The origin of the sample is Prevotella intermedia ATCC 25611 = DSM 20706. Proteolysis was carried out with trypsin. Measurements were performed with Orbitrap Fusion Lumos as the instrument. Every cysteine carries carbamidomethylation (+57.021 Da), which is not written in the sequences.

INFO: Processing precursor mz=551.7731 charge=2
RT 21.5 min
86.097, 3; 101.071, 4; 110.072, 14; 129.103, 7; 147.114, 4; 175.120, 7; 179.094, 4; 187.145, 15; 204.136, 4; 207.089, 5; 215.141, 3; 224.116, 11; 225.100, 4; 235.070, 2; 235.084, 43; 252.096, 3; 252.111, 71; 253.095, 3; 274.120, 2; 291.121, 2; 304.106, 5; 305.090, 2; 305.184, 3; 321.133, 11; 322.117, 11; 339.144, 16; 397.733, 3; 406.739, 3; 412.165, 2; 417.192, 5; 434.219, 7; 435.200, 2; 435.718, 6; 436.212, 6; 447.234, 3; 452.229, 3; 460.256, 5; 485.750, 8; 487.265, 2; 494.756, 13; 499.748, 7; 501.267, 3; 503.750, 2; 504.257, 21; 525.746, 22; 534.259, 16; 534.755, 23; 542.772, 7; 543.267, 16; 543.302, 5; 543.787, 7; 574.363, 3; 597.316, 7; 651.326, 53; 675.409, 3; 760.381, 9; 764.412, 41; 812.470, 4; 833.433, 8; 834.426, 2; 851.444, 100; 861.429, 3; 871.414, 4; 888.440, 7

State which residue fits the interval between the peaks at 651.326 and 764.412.
Spacing 113.086 -> leucine or isoleucine (L/I), residue mass 113.084.

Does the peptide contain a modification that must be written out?
No modifications to list.

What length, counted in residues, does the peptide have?
The peptide is 10 residues long.

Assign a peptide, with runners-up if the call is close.
NHSIFGGNTR, 0.99

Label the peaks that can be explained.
[(86.10, "immonium L/I"), (110.07, "immonium H"), (175.12, "y1"), (207.09, "int. HS-H2O"), (224.12, "a2"), (225.10, "int. HS"), (235.08, "b2-NH3"), (252.11, "b2"), (321.13, "b3-H2O"), (322.12, "b3-NH3"), (339.14, "b3"), (434.22, "b4-H2O"), (435.20, "b4-NH3"), (447.23, "y4"), (452.23, "b4"), (485.75, "y9-H2O++"), (494.76, "y9++"), (504.26, "y5"), (542.77, "p-H2O++"), (543.27, "p-NH3++"), (651.33, "y6"), (764.41, "y7"), (833.43, "y8-H2O"), (851.44, "y8")]
Probable second peptide in the scan: QYHTGVLTGK (2+, m/z 552.30): y1 147.11, y2 204.14, y3 305.18, y6 574.36, y7 675.41, y8 812.47